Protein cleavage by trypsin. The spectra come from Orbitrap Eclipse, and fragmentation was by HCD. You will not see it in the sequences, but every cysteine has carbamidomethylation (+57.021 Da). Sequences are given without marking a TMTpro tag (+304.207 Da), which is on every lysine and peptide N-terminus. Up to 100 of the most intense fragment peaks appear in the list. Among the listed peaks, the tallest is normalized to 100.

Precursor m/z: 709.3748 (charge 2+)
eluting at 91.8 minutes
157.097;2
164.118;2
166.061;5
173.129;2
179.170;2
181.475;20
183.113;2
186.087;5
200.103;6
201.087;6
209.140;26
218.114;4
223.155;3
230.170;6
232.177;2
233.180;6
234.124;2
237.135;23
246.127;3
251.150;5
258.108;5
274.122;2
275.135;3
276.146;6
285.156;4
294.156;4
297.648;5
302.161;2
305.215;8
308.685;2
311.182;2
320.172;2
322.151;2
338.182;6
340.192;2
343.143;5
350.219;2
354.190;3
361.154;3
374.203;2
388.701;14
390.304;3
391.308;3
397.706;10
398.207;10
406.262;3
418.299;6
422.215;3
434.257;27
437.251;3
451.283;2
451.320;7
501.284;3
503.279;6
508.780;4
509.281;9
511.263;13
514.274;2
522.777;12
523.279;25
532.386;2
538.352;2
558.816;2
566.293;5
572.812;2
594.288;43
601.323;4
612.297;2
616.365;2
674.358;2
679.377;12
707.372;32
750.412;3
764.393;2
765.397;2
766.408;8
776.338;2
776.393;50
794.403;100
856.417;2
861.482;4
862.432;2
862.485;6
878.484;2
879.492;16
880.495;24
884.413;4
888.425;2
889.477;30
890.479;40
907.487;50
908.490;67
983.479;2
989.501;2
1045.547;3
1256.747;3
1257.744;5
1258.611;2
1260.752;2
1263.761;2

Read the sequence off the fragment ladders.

Converting the precursor at m/z 709.3748 (2+) to neutral mass gives 1416.735 Da.

y ions read from the C-terminal end; the starting point is water plus a proton (19.018):
y2 218.114: +199.096 = tentatively A + Q, order unknown
y3 275.135: +57.021 = G
y4 374.203: +99.068 = V
y5 511.263: +137.060 = H
Step from the final y ion to the whole peptide (MH+): 906.48 = unidentified residues

b ladder from the N-terminus, baseline proton = 1.007:
b1 434.257: +433.250 = E with the terminal +304.21
b2 594.288: +160.031 = C(+57.02)
b3 707.372: +113.084 = L/I
b4 794.403: +87.031 = S
b5 907.487: +113.084 = L/I

These singly charged ions give only part of the sequence: ECLSLHVG<199.096>. Leu and Ile weigh the same, so both are written L.

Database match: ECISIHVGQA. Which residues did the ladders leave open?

The gap of 199.096 is QA, calculated 199.096.
Total: 1416.736 Da calculated, 1416.735 Da from the precursor.

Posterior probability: 99%
Fragment ions: 157.097 = int(VG) | 186.087 = int(GQ) | 200.103 = y2-H2O | 201.087 = y2-NH3 | 209.140 = int(HV-CO) | 218.114 = y2 | 223.155 = int(IH-CO) | 237.135 = int(HV) | 246.127 = int(CI-CO) | 251.150 = int(IH) | 258.108 = y3-NH3 | 274.122 = int(CI) | 275.135 = y3 | 285.156 = int(VGQ) | 294.156 = int(HVG) | 305.215 = intact tag | 320.172 = int(SIH-H2O) | 338.182 = int(SIH) | 343.143 = int(CIS-H2O) | 350.219 = int(IHV) | 361.154 = int(CIS) | 374.203 = y4 | 406.262 = a1 | 422.215 = int(HVGQ) | 434.257 = b1 | 437.251 = int(SIHV) | 511.263 = y5 | 522.777 = b6++ | 566.293 = a2 | 594.288 = b2 | 679.377 = a3 | 707.372 = b3 | 766.408 = a4 | 776.393 = b4-H2O | 794.403 = b4 | 879.492 = a5 | 889.477 = b5-H2O | 907.487 = b5